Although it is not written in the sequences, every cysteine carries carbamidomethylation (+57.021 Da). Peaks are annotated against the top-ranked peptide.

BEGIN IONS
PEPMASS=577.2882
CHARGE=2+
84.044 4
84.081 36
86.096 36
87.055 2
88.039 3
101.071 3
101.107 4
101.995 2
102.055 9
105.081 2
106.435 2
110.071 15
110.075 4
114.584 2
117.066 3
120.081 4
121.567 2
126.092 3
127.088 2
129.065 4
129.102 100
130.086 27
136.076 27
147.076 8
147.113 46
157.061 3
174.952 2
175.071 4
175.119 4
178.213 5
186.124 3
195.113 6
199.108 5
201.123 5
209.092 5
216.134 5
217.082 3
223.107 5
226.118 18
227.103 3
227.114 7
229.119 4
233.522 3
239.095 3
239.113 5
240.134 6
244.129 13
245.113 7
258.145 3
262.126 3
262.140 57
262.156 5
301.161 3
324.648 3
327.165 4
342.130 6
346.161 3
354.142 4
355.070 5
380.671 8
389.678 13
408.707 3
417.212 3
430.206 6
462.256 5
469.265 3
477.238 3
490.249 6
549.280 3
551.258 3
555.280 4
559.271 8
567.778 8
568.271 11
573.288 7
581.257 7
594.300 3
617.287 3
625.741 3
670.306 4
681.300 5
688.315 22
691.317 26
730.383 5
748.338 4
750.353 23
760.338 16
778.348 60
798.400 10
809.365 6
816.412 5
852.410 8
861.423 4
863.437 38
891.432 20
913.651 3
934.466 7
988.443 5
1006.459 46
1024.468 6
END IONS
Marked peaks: 84.044 imm. E-H2O, 84.081 imm. K-NH3, 86.096 imm. L/I, 87.055 imm. N, 88.039 imm. D, 101.107 a1, 102.055 imm. E, 129.102 y1-H2O, 130.086 y1-NH3, 136.076 imm. Y, 147.113 y1, 226.118 b2-NH3, 245.113 y2-NH3, 262.140 y2, 380.671 b6-H2O++, 389.678 b6++, 490.249 y4, 567.778 prec-H2O++, 568.271 prec-NH3++, 750.353 a6, 760.338 b6-H2O, 778.348 b6, 863.437 a7, 891.432 b7, 988.443 b8-H2O, 1006.459 b8, 1024.468 y8
Ranked matches:
1) KNYKEDLN(deam)K as its M+1 isotope [0.55]
2) KN(deam)YKEDLN(deam)K [0.35]
Either deamidation, or the instrument picked a heavier isotope.
Observed mass: 1152.562 Da (M+1 peak)

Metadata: Sampled organism(s): Borreliella burgdorferi. Experimental condition: run type: fraction series; strain: B31-5A4; extract: total proteome, high pH reversed-phase fractionation; fraction: fraction 6.